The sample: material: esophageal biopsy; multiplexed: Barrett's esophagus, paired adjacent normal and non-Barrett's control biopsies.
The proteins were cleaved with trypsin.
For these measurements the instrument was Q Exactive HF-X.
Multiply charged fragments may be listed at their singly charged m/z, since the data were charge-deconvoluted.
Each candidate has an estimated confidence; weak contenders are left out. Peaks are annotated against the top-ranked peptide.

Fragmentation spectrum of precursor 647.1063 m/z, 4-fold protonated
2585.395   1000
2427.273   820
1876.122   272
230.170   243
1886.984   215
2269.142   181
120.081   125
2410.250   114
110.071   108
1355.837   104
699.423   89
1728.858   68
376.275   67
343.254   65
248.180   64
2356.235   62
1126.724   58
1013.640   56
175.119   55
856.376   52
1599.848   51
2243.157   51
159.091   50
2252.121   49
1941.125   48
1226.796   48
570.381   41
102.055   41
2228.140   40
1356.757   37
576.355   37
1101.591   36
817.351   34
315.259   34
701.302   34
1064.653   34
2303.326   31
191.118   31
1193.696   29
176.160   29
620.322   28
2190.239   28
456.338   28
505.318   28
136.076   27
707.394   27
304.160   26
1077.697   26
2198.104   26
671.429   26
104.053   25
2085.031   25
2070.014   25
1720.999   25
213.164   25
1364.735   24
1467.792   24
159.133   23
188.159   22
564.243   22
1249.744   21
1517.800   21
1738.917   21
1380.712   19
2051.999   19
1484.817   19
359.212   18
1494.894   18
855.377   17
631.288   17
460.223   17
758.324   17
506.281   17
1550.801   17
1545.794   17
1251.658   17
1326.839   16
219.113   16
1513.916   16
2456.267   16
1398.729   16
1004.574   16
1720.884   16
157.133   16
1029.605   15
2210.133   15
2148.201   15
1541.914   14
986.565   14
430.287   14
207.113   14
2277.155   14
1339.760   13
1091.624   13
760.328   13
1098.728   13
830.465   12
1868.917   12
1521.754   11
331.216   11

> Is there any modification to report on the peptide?
Modified: yes (a TMT 6/10/11-plex tag on the N-terminus, a TMT 6/10/11-plex tag on K11 and a TMT 6/10/11-plex tag on K15).

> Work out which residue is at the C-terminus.
K, that is, lysine.

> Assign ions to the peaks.
376.275: y1, 505.318: y2, 576.355: y3, 707.394: y4, 1064.653: y5, 1193.696: y6, 1356.757: y7, 1484.817: y8, 1599.848: y9, 1886.984: y11, 2243.157: y14, 343.254: b1, 456.338: b2, 570.381: b3, 699.423: b4, 830.465: b5, 986.565: b6, 1101.591: b7, 1521.754: b10, 2210.133: b14, 1467.792: y8-NH3, 1738.917: y10-NH3, 315.259: a1, 671.429: a4, 2585.395: p, 102.055: immonium E, 104.053: immonium M, 136.076: immonium Y, 230.170: whole tag

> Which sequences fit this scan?
[+229.1629]-ILNEMRDQYEK[+229.1629]MAEK[+229.1629]
Certainty: 99%

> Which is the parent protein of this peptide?
Keratin, type I cytoskeletal 14 (KRT14, P02533), residues 283 to 297 (not unique: other genes encoding it, 1).

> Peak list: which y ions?
y1, y2, y3, y4, y5, y6, y7, y8, y9, y11 and y14.